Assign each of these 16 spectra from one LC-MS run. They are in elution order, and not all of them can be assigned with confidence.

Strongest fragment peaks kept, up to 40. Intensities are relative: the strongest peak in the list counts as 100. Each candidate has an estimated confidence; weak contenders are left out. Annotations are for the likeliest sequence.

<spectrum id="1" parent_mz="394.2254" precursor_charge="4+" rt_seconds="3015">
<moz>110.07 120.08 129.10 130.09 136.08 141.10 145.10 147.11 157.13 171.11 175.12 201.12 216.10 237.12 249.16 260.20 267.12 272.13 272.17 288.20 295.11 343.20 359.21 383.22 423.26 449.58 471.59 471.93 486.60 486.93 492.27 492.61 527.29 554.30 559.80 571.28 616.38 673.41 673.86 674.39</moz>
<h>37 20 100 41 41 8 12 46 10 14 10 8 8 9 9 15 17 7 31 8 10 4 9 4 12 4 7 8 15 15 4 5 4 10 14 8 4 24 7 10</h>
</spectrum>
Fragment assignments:
ion	m/z
y1 +K	147.11
y2 +I	260.20
y3 +Y	423.26
y4 +M	554.30
y8^2	559.80
y10^2 +DI	673.86
y10^3	449.58
y11^3 +K	492.27
b3 +VKD	343.20
y1-18	129.10
y1-17	130.09
Imm-H	110.07
Imm-Y	136.08
y11^3+i	492.61
Putative peptide: VKDIH(cam)EKIMYIK (confidence 35%); else VKDIHEK(cam)IMYIK (confidence 30%); else VKDIHE(cam)KIMYIK (confidence 5%); else anything else (confidence 30%)
The doubt is over which residue is modified.

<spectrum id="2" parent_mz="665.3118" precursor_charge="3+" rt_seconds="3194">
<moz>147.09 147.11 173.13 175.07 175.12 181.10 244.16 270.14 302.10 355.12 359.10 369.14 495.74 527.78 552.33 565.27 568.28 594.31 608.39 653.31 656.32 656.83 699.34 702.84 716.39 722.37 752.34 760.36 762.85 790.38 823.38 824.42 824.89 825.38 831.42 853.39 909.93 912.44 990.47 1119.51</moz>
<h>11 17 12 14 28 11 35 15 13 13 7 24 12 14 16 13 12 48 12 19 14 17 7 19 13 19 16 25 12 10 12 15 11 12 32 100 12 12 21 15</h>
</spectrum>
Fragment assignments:
ion	m/z
y1 +R	175.12
y5	594.31
y6 +Q	722.37
y8 +HM	990.47
y8^2	495.74
y9 +E	1119.51
y11^2 +SV	653.31
y12^2 +V	702.84
y13^2 +D	760.36
y15^2 +GE	853.39
y16^2 +I	909.93
b2 +SS	175.07
b3-18	270.14
internal-GED	302.10
Putative peptide: SSIGEDVSVEHMQPNAHR at M+1 (confidence 99%)
Calculated monoisotopic mass: 1991.9119 Da; Explained intensity: 48%; Bond coverage: 10 of 17

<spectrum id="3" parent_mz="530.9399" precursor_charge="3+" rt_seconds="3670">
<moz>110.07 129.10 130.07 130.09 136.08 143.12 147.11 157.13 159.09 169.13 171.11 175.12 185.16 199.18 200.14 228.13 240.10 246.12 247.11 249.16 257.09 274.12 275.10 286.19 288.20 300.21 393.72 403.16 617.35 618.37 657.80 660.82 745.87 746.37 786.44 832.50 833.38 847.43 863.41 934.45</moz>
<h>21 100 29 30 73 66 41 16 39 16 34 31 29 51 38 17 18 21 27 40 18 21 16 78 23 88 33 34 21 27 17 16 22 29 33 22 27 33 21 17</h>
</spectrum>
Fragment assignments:
ion	m/z
y8	863.41
y9 +A	934.45
y13^2	660.82
y15^2 +GI	745.87
a2	129.10
y15^2+i	746.37
Putative peptide: VGIDSALAGEAEKKDS at M+1 (confidence 85%); else anything else (confidence 15%)
Calculated monoisotopic mass: 1588.7944 Da; Explained intensity: 15%; Bond coverage: 4 of 15

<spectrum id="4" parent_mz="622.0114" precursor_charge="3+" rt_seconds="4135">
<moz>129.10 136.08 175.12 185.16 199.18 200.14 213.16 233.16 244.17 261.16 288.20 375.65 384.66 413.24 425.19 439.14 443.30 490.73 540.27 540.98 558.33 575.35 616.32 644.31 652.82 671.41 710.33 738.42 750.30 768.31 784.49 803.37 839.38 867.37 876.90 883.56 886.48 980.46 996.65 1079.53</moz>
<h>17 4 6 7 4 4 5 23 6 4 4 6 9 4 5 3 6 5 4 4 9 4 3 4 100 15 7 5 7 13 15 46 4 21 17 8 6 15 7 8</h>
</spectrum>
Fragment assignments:
ion	m/z
y2 +PK	244.17
y4 +AK	443.30
y5 +D	558.33
y6 +I	671.41
y7 +I	784.49
y8 +V	883.56
y9 +L	996.65
b6	768.31
b6^2	384.66
b7 +V	867.37
b8 +L	980.46
b8^2	490.73
b9 +V	1079.53
b9^2	540.27
y1-18	129.10
b6-18	750.30
b6-18^2	375.65
b7-18^2	425.19
a7	839.38
internal-IIDA	413.24
Imm-Y	136.08
Putative peptide: RYC(cam)SNSVLVIIDAKPK at M+1 (confidence 99%)
Calculated monoisotopic mass: 1862.0084 Da; Explained intensity: 42%; Bond coverage: 8 of 15

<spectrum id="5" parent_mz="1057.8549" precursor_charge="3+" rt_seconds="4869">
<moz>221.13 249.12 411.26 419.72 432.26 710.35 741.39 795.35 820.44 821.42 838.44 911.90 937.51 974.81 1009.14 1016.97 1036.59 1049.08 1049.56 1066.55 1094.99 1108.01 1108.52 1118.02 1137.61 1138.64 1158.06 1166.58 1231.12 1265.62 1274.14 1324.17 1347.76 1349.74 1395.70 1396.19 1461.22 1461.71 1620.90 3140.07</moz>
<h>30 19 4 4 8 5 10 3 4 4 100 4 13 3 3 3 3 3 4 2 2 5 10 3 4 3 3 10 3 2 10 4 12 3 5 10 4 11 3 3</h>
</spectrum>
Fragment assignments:
ion	m/z
y3 +REK	432.26
y6 +PPD	741.39
y7 +P	838.44
y7^2	419.72
y8 +V	937.51
y9 +V	1036.59
y10 +T	1137.61
y12 +PI	1347.76
y15 +ATT	1620.90
y22^2	1274.14
y25^2 +GSV	1395.70
y26^2 +M	1461.22
b2 +TF	249.12
b16^2	911.90
b18^2 +PI	1016.97
y7-18	820.44
y7-17	821.42
y22-17^2	1265.62
b20-18^2	1108.01
a2	221.13
internal-PITV	411.26
b20-18^2+i	1108.52
y25^2+i	1396.19
y26^2+i	1461.71
Putative peptide: TFMGSVSEYC(cam)IHHATTPITVVPPPDREK at M+2 (confidence 90%)
Calculated monoisotopic mass: 3168.5372 Da; Explained intensity: 83%; Bond coverage: 11 of 27

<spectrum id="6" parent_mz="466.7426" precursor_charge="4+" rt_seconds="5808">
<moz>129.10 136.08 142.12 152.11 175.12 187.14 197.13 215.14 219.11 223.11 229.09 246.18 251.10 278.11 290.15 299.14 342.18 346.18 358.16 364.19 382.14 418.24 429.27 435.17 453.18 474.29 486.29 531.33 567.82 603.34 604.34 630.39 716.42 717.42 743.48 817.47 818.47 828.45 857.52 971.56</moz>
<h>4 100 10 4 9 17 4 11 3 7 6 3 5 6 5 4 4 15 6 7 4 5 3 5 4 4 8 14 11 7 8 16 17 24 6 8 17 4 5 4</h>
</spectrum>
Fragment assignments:
ion	m/z
y1 +R	175.12
y2 +D	290.15
y3 +K	418.24
y4 +L	531.33
y5 +V	630.39
y6 +L	743.48
y7 +N	857.52
y7^2	429.27
y8 +N	971.56
y8^2	486.29
y9^2 +Y	567.82
b3 +LSY	364.19
b3-18	346.18
internal-SY-28	223.11
internal-NN	229.09
internal-SY	251.10
internal-YN	278.11
internal-NNL	342.18
internal-SYM	382.14
internal-SYMA	453.18
Imm-Y	136.08
Putative peptide: LSYMAYYNNLVLKDR at M+1 (confidence 99%)
Calculated monoisotopic mass: 1861.9397 Da; Explained intensity: 60%; Bond coverage: 10 of 14

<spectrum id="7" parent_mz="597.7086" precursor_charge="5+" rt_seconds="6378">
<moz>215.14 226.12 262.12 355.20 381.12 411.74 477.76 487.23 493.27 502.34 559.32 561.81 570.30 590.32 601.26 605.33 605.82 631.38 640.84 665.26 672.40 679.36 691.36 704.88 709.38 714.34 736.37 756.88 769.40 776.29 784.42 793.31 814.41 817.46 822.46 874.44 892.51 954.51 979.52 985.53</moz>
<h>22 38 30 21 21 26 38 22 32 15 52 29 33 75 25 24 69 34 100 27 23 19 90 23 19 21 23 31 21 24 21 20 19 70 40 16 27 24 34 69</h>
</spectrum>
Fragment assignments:
ion	m/z
y4	502.34
y5 +E	631.38
y6 +W	817.46
y7 +H	954.51
y7^2	477.76
y9^2 +PA	561.81
y10^2 +G	590.32
y11^2 +T	640.84
y12^2 +T	691.36
y13^2 +M	756.88
b6	709.38
b6^2	355.20
b7 +L	822.46
b7^2	411.74
b8 +Y	985.53
b8^2	493.27
b10^2 +PG	570.30
b11^2 +A	605.82
b12^2 +F	679.36
b13^2 +N	736.37
internal-LT	215.14
internal-PGA	226.12
internal-FN	262.12
internal-PGAFN	487.23
Putative peptide: KGC(cam)HLLLYPGAFNMTTGPAHWELLTR at M+1 (confidence 98%)
Calculated monoisotopic mass: 2982.4997 Da; Explained intensity: 71%; Bond coverage: 15 of 25

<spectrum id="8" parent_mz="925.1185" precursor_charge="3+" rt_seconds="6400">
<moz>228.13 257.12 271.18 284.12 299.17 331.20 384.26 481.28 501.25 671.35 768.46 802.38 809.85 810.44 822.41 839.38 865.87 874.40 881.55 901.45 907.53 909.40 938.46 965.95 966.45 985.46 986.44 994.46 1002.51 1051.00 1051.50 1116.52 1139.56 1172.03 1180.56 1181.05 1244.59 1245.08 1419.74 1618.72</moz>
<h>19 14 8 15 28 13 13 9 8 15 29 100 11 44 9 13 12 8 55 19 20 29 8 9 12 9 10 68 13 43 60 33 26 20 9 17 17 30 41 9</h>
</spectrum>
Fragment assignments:
ion	m/z
y6	802.38
y7 +V	901.45
y8 +T	1002.51
y9 +H	1139.56
y13	1618.72
y13^2	809.85
y15^2 +AQ	909.40
y16^2 +L	965.95
y17^2 +G	994.46
y18^2 +L	1051.00
y19^2 +M	1116.52
y20^2 +Q	1180.56
y22^2 +GA	1244.59
b7	671.35
y8-17	985.46
y20-17^2	1172.03
internal-GIG	228.13
internal-GAQ	257.12
internal-GIGA	299.17
y16^2+i	966.45
y18^2+i	1051.50
y20^2+i	1181.05
y22^2+i	1245.08
Putative peptide: IGIGAQMLGLAQGC(cam)FDHTVPYTHER at M+2 (confidence 99%)
Calculated monoisotopic mass: 2770.3319 Da; Explained intensity: 66%; Bond coverage: 12 of 24

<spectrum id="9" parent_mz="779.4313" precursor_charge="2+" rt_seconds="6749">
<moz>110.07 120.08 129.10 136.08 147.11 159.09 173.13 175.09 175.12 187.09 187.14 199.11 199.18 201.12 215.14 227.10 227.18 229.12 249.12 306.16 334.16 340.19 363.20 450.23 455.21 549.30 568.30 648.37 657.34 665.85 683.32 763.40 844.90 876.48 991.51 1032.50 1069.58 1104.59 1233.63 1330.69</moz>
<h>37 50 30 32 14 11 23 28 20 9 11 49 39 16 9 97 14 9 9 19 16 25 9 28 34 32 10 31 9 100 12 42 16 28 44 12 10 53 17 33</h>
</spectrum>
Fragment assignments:
ion	m/z
y1 +R	175.12
y3 +ST	363.20
y4 +S	450.23
y5 +V	549.30
y6 +V	648.37
y7 +D	763.40
y8 +L	876.48
y9 +D	991.51
y10 +L	1104.59
y11 +E	1233.63
y12 +P	1330.69
y12^2	665.85
b2 +LL	227.18
a2	199.18
internal-PE-28	199.11
internal-LD-28	201.12
internal-PE	227.10
internal-LD	229.12
internal-LPE	340.19
internal-PELD	455.21
internal-PELDL	568.30
internal-PELDLD	683.32
Putative peptide: LLPELDLDVVSSTR at M+1 (confidence 99%)
Calculated monoisotopic mass: 1555.8457 Da; Explained intensity: 68%; Bond coverage: 11 of 13

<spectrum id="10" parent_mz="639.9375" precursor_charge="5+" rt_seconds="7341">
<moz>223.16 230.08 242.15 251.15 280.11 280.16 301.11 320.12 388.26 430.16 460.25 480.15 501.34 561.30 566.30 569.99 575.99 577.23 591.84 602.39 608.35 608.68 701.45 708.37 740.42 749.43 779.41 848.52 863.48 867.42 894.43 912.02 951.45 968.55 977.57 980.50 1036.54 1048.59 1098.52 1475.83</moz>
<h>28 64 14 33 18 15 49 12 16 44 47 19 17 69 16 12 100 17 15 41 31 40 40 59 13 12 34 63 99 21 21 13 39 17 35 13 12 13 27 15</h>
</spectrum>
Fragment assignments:
ion	m/z
y4	460.25
y5 +T	561.30
y6 +F	708.37
y7 +A	779.41
y8 +D	894.43
y9 +G	951.45
y10 +F	1098.52
b2 +HI	251.15
b5 +SLD	566.30
b10^2	591.84
b13^2 +LTT	749.43
b15^2 +ID	863.48
b15^3	575.99
b16^2 +P	912.02
b16^3	608.35
b17^2 +I	968.55
b13-18^2	740.42
a2	223.16
internal-FGD	320.12
internal-C(cam)FGD	480.15
b16^3+i	608.68
Putative peptide: HISLDIPRLHLTTIDPIC(cam)FGDAFTGVER at M+2 (confidence 99%)
Calculated monoisotopic mass: 3192.6390 Da; Explained intensity: 59%; Bond coverage: 14 of 27

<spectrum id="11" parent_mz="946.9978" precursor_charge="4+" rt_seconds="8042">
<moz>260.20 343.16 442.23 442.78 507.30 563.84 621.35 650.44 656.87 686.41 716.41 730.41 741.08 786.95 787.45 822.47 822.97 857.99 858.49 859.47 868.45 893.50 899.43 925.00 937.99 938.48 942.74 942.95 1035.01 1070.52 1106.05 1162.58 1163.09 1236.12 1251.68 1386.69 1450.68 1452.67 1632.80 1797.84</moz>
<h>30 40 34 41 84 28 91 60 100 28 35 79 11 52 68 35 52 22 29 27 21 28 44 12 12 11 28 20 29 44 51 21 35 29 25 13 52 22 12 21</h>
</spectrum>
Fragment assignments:
ion	m/z
y2 +LK	260.20
y8	859.47
y13	1450.68
y16 +PHI	1797.84
y16^2	899.43
y17^2 +S	942.95
y19^2 +AL	1035.01
y20^2 +A	1070.52
y21^2 +A	1106.05
y22^2 +L	1162.58
y23^2 +F	1236.12
b6	650.44
b8^2 +PH	442.78
b9^2 +E	507.30
b10^2 +L	563.84
b11^2 +D	621.35
b12^2 +A	656.87
b13^2 +F	730.41
b14^2 +L	786.95
b15^2 +A	822.47
b16^2 +A	857.99
b17^2 +A	893.50
b14^2+i	787.45
b15^2+i	822.97
b16^2+i	858.49
y22^2+i	1163.09
Putative peptide: GRPIILPHELDAFLAAALSPHISTEC(cam)NPSNLMGLK at M+2 (confidence 90%)
Calculated monoisotopic mass: 3781.9648 Da; Explained intensity: 79%; Bond coverage: 16 of 34

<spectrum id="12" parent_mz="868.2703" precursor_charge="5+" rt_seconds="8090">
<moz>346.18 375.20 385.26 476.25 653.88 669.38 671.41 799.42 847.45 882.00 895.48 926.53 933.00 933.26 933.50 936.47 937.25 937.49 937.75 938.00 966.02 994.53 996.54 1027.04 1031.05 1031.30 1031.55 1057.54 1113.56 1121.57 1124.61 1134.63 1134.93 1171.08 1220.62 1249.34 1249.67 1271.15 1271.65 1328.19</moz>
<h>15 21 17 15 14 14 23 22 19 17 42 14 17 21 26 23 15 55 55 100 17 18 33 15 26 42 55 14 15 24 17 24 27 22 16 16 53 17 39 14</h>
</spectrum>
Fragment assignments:
ion	m/z
y3 +PIR	385.26
y5 +HF	669.38
y7 +PE	895.48
y8 +T	996.54
y9 +K	1124.61
y15^2	936.47
y17^2 +EL	1057.54
y18^2 +Q	1121.57
y19^2 +V	1171.08
y20^2 +V	1220.62
y21^2 +T	1271.15
y32^3	1249.34
b4	476.25
b9	1031.55
y14-18^2	847.45
internal-PFT	346.18
internal-LFN	375.20
y32^3+i	1249.67
y21^2+i	1271.65
Putative peptide: TLFNIPFTPKVTLAHLTVVQELC(cam)DMDLLKTPEHFPIR at M+3 (confidence 90%)
Calculated monoisotopic mass: 4333.3007 Da; Explained intensity: 45%; Bond coverage: 14 of 36

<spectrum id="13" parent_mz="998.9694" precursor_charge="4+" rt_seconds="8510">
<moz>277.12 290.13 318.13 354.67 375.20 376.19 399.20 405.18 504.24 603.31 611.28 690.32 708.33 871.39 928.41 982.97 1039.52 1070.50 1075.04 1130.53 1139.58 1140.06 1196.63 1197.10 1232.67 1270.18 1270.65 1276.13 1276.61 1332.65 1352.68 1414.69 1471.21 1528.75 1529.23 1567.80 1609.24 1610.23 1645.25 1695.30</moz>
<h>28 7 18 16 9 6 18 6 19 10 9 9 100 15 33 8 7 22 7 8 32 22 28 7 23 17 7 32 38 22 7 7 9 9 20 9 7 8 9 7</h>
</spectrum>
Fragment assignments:
ion	m/z
y3 +HDK	399.20
y5 +PD	611.28
y6 +P	708.33
y6^2	354.67
y7 +Y	871.39
y8 +G	928.41
y10 +AA	1070.50
y17^2	982.97
y18^2 +L	1039.52
y19^2 +A	1075.04
y20^2 +E	1139.58
y22^2 +C(cam)L	1276.13
y23^2 +L	1332.65
y26^2 +DN(deam)Y	1529.23
y27^2 +C(cam)	1609.24
y29^2 +TA	1695.30
y29^3	1130.53
b3 +VQF	375.20
b4 +E	504.24
b5 +V	603.31
y6-18	690.32
internal-FE	277.12
internal-FEV	376.19
internal-QFE	405.18
Putative peptide: VQFEVTAC(cam)DN(deam)YLC(cam)LEALSLRDYFLAAGYPPDHDK at M+1 (confidence 70%); else VQFEVTAC(cam)DNYLC(cam)LEALSLRDYFLAAGYPPDHDK at M+2 (confidence 15%)
A deamidated peptide is hard to tell from a heavier isotope of the unmodified one.

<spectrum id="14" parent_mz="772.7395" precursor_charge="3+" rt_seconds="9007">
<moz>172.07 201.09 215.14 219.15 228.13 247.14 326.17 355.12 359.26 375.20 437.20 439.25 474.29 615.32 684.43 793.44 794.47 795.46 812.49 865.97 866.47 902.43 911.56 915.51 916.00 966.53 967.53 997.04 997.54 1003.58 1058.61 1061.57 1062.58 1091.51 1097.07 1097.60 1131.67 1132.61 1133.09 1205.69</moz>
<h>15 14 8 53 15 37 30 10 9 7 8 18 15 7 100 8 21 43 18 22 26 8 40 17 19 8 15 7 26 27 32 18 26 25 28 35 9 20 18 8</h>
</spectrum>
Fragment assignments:
ion	m/z
y3 +LVK	359.26
y4 +D	474.29
y6 +PL	684.43
y7 +Q	812.49
y8 +V	911.56
y9 +F	1058.61
y10 +F	1205.69
b2 +FV	247.14
y7-18	794.47
y7-17	795.46
b12-18	1091.51
a2	219.15
internal-VQ	228.13
internal-PLD	326.17
internal-FVQ	375.20
internal-PLDL	439.25
Putative peptide: FVMGGLSGMGATFFVQPLDLVK at M+2 (confidence 90%)
Calculated monoisotopic mass: 2313.1901 Da; Explained intensity: 54%; Bond coverage: 8 of 21

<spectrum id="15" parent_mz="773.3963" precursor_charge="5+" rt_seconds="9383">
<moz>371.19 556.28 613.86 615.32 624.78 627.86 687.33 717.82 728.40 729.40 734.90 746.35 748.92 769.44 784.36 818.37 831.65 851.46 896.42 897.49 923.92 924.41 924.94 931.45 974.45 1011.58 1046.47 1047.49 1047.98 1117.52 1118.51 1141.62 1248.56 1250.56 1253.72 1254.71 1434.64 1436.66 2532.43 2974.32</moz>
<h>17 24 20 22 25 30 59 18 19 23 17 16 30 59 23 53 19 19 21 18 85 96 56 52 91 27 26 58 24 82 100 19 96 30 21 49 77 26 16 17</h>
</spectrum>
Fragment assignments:
ion	m/z
y5	556.28
y6 +M	687.33
y7 +M	818.37
y8 +L	931.45
y9 +D	1046.47
y10 +A	1117.52
y11 +M	1248.56
y11^2	624.78
y12 +W	1434.64
y12^2	717.82
y17^2	923.92
y18^2 +T	974.45
y19^2 +F	1047.98
b5	615.32
b6 +I	728.40
b10	1141.62
b11 +I	1254.71
b11^2	627.86
b13^2 +IE	748.92
y21-17^2	1118.51
internal-LQE	371.19
b6+i	729.40
Putative peptide: LMLQEIKPSTIIEIGTFTGGNALWMADLMMNHGTK at M+1 (confidence 90%)
Calculated monoisotopic mass: 3860.9337 Da; Explained intensity: 65%; Bond coverage: 16 of 34

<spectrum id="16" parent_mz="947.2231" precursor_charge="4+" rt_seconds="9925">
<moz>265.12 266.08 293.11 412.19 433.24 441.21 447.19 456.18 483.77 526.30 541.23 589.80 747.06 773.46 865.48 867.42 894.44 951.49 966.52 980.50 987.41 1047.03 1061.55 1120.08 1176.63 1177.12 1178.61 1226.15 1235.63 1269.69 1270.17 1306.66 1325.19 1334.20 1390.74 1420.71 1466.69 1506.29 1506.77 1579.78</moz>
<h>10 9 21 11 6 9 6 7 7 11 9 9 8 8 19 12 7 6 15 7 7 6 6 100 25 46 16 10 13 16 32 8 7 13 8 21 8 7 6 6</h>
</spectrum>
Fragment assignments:
ion	m/z
y4	526.30
y7 +PIE	865.48
y7^2	433.24
y8 +T	966.52
y8^2	483.77
y10 +PD	1178.61
y10^2	589.80
y11 +G	1235.63
y12 +A	1306.66
y13 +C(cam)	1466.69
y14 +L	1579.78
y16^2 +HA	894.44
y20^2	1120.08
y20^3	747.06
y21^2 +L	1176.63
y22^2 +V	1226.15
y23^2 +S	1269.69
y24^2 +E	1334.20
y25^2 +L	1390.74
b3 +TFY	412.19
b4 +E	541.23
y24-18^2	1325.19
b8-18	987.41
internal-YE-28	265.12
internal-YE	293.11
internal-YEY	456.18
y21^2+i	1177.12
Putative peptide: TFYEYATELESVLPQLLHALC(cam)AGPDTPIEHLEK at M+1 (confidence 99%)
Calculated monoisotopic mass: 3783.8706 Da; Explained intensity: 76%; Bond coverage: 17 of 32

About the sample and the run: The material is from Nematostella vectensis. Digestion: trypsin. Instrument and fragmentation method: Q Exactive, HCD.